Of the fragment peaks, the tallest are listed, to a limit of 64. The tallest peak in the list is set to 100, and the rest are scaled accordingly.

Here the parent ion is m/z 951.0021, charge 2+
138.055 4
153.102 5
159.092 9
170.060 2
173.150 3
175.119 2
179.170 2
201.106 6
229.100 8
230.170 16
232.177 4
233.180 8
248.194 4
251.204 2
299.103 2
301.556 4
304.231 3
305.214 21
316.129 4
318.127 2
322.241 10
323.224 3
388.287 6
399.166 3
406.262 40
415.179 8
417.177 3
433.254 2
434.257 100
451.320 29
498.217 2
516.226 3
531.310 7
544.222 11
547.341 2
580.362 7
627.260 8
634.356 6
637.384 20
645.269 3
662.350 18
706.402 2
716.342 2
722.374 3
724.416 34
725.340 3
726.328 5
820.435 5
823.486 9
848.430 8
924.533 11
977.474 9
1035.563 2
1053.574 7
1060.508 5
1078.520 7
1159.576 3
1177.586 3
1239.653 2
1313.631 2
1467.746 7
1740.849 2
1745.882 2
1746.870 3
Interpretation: (+304.21)-EPMWETVSGEK(+304.21)
Chance of being right: 0.99
Mods: a TMTpro tag on the N-terminus and a TMTpro tag on K11
Precursor error: -0.1 ppm
Intensity explained: 78%
Cleavages seen: 10 of 10
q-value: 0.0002
Observed mass: 1899.990 Da
Assigned peaks: 434.257 [b1], 406.262 [a1], 724.416 [y4], 451.320 [y1], 305.214 [cleaved tag], 637.384 [y3], 662.350 [b3], 924.533 [y6], 544.222 [internal PMWE], 823.486 [y5], 977.474 [b5], 159.092 [W immonium], 415.179 [internal PMW], 229.100 [internal PM], 848.430 [b4], 580.362 [y2], 1467.746 [y10], 1053.574 [y7], 1078.520 [b6], 531.310 [b2], 634.356 [a3], 201.106 [internal PM-CO], 820.435 [a4], 1060.508 [b6-H2O], 316.129 [internal WE], 1177.586 [b7], 645.269 [internal PMWET], 399.166 [internal WET-H2O], 1159.576 [b7-H2O], 417.177 [internal WET], 1239.653 [y8], 706.402 [y4-H2O], 1035.563 [y7-H2O], 318.127 [internal MW]

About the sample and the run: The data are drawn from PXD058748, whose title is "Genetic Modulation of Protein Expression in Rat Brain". Organism of origin: Rattus norvegicus. The protease used was trypsin. How were the spectra acquired? On Orbitrap Fusion, using HCD.